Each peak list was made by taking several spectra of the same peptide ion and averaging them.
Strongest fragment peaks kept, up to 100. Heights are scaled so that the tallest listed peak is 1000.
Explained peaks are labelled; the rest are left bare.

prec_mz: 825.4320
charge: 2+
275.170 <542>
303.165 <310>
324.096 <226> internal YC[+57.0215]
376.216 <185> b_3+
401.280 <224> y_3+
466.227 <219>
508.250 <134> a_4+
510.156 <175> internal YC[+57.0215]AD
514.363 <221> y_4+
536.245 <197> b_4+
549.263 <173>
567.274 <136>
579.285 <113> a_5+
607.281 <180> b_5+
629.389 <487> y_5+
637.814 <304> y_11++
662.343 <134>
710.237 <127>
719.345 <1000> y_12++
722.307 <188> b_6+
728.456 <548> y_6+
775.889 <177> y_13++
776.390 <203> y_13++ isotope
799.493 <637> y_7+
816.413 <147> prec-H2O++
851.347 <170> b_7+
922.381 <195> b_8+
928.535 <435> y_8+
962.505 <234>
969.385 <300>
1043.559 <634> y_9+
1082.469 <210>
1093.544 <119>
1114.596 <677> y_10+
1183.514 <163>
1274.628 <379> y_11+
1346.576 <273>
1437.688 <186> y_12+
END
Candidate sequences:
#1 VLYC[+57.0215]ADEAVDLLLR, secure
Mods: carbamidomethylation on C4
Cleavages seen: 11 of 13
Order taken from the database: L12-R14

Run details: Taxon: Zea mays. For these spectra the fragmentation method was CID.